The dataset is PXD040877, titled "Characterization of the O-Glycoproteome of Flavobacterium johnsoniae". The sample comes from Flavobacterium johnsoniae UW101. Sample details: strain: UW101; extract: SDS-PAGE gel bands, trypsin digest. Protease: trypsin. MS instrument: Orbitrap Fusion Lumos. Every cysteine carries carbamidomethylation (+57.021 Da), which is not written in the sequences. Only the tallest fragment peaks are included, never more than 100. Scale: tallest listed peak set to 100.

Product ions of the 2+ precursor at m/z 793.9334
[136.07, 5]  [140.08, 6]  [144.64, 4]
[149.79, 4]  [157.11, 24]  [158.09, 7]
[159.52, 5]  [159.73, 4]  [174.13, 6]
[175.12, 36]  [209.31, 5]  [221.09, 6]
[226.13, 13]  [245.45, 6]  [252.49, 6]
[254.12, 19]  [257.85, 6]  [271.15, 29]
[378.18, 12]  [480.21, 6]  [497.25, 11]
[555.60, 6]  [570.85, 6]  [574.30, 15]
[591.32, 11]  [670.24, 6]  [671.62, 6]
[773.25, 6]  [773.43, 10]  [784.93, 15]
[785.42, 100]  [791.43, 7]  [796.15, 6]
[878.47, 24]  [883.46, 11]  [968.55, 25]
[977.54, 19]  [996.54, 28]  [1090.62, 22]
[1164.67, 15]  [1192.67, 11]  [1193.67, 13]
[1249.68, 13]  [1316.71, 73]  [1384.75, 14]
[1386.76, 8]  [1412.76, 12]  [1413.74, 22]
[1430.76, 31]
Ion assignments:
- 136.07: immonium Y
- 157.11: y1-H2O
- 158.09: y1-NH3
- 175.12: y1
- 221.09: internal GY
- 254.12: b2-NH3
- 271.15: b2
- 378.18: y3-NH3
- 480.21: b4-NH3
- 497.25: b4
- 574.30: y5-NH3
- 591.32: y5
- 773.43: y7-H2O
- 784.93: prec-H2O^2+
- 785.42: prec-NH3^2+
- 791.43: y7
- 878.47: y8
- 883.46: b8
- 968.55: a9
- 977.54: y9
- 996.54: b9
- 1090.62: y10
- 1164.67: a11
- 1192.67: b11
- 1193.67: b11 M+1
- 1249.68: b12
- 1316.71: y12
- 1384.75: a13
- 1412.76: b13
- 1413.74: y13-NH3
- 1430.76: y13
Candidate: RNPEIVSSLPVGYR
Confidence in the match: very strong, 99%
Also possible: none
Mods: none
Formula: C70H115N21O21
Precursor mass error: -3.4 ppm
Backbone bonds with an ion: 11 of 13
Protein match: Peptidoglycan-binding LysM (Fjoh_2379, A5FHB6)
Position in protein: 190-203
Protein's organism: Flavobacterium johnsoniae
Observed mass: 1585.852 Da